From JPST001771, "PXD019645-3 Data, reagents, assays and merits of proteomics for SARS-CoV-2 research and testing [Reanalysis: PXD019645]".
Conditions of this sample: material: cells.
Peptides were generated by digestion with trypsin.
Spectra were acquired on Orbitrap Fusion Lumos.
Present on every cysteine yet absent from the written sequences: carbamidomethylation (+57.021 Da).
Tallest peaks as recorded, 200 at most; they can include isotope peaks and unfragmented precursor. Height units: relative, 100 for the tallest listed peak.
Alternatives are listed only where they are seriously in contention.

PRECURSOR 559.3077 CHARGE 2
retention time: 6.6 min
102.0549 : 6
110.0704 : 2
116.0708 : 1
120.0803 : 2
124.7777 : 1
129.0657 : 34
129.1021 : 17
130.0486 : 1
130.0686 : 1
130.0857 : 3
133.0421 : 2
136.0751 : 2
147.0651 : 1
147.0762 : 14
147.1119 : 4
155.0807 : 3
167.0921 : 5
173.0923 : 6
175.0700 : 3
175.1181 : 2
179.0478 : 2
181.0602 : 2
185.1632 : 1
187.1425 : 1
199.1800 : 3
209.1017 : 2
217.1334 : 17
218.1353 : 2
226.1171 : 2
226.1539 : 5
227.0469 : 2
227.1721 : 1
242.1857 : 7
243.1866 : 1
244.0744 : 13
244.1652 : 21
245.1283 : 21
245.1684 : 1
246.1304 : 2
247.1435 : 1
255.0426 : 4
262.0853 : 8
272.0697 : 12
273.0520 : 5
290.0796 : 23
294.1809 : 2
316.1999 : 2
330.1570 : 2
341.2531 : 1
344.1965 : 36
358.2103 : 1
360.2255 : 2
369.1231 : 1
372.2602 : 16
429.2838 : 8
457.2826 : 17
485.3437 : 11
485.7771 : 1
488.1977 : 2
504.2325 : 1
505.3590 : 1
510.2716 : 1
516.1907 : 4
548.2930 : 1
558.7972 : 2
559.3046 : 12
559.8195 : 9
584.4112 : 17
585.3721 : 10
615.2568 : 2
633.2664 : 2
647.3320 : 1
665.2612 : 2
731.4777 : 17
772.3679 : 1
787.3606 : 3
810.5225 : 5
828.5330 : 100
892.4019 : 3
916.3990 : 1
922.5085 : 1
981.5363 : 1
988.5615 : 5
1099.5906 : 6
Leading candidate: ECPFVIKPK (0.99)
Mods: only the fixed ones
Formula: C52H84N12O13S
Matched intensity: 70%
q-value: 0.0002
Residues the ladder does not order: none
Peak identities: 102.05 (a(1)), 120.08 (imm. F), 129.10 (y(1)-H2O), 130.09 (y(1)-NH3), 133.04 (imm. C(cam)), 147.11 (y(1)), 217.13 (int(PF-CO)), 218.14 (int(PF-CO) isotope), 226.15 (y(2)-H2O), 242.19 (int(IK)), 243.19 (int(IK) isotope), 244.17 (y(2)), 245.13 (int(PF)), 245.17 (y(2) isotope), 246.13 (int(PF) isotope), 247.14 (int(FV)), 262.09 (a(2)), 272.07 (b(2)-H2O), 290.08 (b(2)), 341.25 (int(VIK)), 344.20 (int(PFV)), 360.23 (int(FVI)), 369.12 (b(3)-H2O), 372.26 (y(3)), 457.28 (int(PFVI)), 485.34 (y(4)), 516.19 (b(4)-H2O), 559.30 (prec++), 584.41 (y(5)), 585.37 (int(PFVIK)), 615.26 (b(5)-H2O), 633.27 (b(5)), 731.48 (y(6)), 828.53 (y(7)), 988.56 (y(8))